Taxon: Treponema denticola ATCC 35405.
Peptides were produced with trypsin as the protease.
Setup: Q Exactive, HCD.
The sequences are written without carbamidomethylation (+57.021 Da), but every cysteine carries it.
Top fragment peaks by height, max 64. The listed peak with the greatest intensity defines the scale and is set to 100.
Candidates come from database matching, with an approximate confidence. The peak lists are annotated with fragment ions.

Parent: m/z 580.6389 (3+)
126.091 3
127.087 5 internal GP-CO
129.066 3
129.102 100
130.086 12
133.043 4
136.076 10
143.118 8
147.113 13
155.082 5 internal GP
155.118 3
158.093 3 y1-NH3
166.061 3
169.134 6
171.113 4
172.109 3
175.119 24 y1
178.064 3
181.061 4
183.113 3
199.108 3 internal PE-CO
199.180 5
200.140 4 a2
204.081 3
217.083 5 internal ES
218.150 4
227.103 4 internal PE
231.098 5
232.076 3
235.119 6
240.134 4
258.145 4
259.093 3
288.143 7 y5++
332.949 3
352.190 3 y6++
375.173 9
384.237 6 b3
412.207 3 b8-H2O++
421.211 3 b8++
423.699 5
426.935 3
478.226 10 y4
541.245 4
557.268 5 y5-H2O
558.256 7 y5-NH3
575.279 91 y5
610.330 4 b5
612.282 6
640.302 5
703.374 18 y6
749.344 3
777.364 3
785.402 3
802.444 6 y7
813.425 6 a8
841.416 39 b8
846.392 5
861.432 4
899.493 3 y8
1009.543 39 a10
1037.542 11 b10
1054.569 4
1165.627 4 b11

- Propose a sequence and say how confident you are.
  INRPESSGPVKPSSER, 0.99

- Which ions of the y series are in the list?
  y1, y4, y5, y6, y7 and y8.

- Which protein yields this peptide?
  L-fuculose phosphate aldolase, putative (TDE_0856, Q73PE3), residues 61 to 76.

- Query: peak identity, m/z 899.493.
  The ion y8 accounts for m/z 899.493: the last 8 residues (PVKPSSER), charge 1+.